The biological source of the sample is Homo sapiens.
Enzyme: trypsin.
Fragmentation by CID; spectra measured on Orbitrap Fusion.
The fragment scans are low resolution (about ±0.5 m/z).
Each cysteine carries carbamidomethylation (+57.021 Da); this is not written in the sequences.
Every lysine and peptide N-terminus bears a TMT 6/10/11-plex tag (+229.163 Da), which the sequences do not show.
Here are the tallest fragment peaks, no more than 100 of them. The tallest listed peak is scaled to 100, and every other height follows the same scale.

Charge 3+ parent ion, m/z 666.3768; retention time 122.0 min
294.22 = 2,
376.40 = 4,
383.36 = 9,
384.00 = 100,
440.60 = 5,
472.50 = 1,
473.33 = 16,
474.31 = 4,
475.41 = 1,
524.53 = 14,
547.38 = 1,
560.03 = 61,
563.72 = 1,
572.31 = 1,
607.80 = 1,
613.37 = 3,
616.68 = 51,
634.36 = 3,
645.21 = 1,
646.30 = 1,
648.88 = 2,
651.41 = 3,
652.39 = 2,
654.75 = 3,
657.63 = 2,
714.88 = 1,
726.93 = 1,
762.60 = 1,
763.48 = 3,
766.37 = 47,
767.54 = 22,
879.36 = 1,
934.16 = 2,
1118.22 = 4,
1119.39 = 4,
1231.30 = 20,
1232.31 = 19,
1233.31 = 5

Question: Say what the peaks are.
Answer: [(473.33, "y2"), (766.37, "y5"), (384.00, "y5(2+)"), (934.16, "b7"), (524.53, "b8(2+)"), (1118.22, "b9"), (560.03, "b9(2+)"), (1231.30, "b10"), (616.68, "b10(2+)"), (651.41, "y4-H2O"), (474.31, "y2 M+1"), (652.39, "y4-H2O M+1"), (767.54, "y5 M+1"), (1119.39, "b9 M+1"), (1232.31, "b10 M+1")]

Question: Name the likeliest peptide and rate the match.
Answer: SEVCGGDLALPPVPK (99%)

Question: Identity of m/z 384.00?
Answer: You are looking at y5(2+) at m/z 384.00, which corresponds to the last 5 residues (PPVPK), charge 2+.

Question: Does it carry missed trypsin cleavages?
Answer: There are none.

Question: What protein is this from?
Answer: Serine/threonine-protein kinase WNK2 (WNK2, Q9Y3S1), residues 1632 to 1646.

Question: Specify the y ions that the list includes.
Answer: y2 and y5.